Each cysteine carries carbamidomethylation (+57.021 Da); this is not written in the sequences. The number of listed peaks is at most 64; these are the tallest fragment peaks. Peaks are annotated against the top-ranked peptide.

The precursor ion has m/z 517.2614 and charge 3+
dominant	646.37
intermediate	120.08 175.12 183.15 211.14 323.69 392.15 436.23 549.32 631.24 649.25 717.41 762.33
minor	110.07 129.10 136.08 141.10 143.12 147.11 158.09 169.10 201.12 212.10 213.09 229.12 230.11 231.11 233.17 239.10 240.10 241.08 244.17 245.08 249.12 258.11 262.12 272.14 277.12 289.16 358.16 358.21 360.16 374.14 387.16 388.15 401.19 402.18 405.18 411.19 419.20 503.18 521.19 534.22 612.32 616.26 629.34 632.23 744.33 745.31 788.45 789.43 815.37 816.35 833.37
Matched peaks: y_1 +R (175.12) | y_2 +N (289.16) | y_3 +F (436.23) | y_4 +I (549.32) | y_5 +P (646.37) | y_5^2 (323.69) | y_6 +A (717.41) | b_2 +QE (258.11) | b_3 +F (405.18) | b_4 +E (534.22) | b_5 +D (649.25) | b_6 +L (762.33) | b_7 +A (833.37) | y_1-NH3 (158.09) | y_2-NH3 (272.14) | y_3-NH3 (419.20) | y_5-NH3 (629.34) | b_2-H2O (240.10) | b_2-NH3 (241.08) | b_3-H2O (387.16) | b_3-NH3 (388.15) | b_5-H2O (631.24) | b_6-H2O (744.33) | b_7-H2O (815.37) | a_2 (230.11) | internal AP-CO (141.10) | internal AP (169.10) | internal PI-CO (183.15) | internal DL-CO (201.12) | internal PI (211.14) | internal DL (229.12) | internal ED (245.08) | internal EF-CO (249.12) | internal FN (262.12) | internal EF (277.12) | internal EDL (358.16) | internal PIF (358.21) | internal FED-H2O (374.14) | internal FED (392.15) | internal EFED (521.19) | imm(F) (120.08)
Hits:
#1 QEFEDLAAPIFNR | 99%
PTMs: none; Elemental formula: C70H104N18O22; Calculated monoisotopic mass: 1548.7573 Da; Mass error: +3.3 ppm; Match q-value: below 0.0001; Neutral mass: 1548.762 Da

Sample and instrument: Cleavage enzyme: trypsin. The spectra were recorded with HCD fragmentation.